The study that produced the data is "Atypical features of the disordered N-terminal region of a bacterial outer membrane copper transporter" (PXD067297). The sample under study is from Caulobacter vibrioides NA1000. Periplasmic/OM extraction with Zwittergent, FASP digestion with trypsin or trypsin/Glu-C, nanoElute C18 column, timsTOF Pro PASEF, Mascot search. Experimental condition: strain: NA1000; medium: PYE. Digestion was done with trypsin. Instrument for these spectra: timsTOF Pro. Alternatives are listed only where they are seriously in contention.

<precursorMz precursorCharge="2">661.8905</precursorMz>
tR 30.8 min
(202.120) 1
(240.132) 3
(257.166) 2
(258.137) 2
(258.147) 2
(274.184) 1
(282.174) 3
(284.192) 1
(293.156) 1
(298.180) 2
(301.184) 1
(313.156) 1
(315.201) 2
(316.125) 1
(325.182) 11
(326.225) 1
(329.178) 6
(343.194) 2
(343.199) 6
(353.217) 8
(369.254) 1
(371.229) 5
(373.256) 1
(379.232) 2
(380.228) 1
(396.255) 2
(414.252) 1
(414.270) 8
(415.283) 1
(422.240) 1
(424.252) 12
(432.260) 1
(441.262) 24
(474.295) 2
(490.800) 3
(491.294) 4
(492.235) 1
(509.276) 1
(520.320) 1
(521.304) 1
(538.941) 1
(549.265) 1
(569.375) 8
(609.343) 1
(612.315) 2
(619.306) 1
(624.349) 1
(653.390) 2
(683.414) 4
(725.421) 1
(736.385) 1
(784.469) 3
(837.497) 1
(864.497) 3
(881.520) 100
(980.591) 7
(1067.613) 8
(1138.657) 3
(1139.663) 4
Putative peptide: LAASVPTNPVVVR
Probability: 99%
Formula: C59H103N17O17
Calculated mass: 1321.7718 Da
Share of listed intensity explained: 74%
Cleavages seen: 9 of 12
Source protein: Rrf2 family protein (CCNA_00131, A0A0H3C5A0)
Location: 34-46
Peptide ends: one end was not made by the enzyme
Explained peaks: 274.18 y2; 373.26 y3; 569.38 y5; 683.41 y6; 784.47 y7; 881.52 y8; 441.26 y8++; 980.59 y9; 490.80 y9++; 1067.61 y10; 1138.66 y11; 343.20 b4; 864.50 y8-NH3; 432.26 y8-H2O++; 325.18 b4-H2O; 424.25 b5-H2O; 521.30 b6-H2O; 736.39 b8-H2O; 315.20 a4; 653.39 precursor-NH3++; 240.13 internal-ASV-H2O; 258.15 internal-ASV; 1139.66 y11 iso1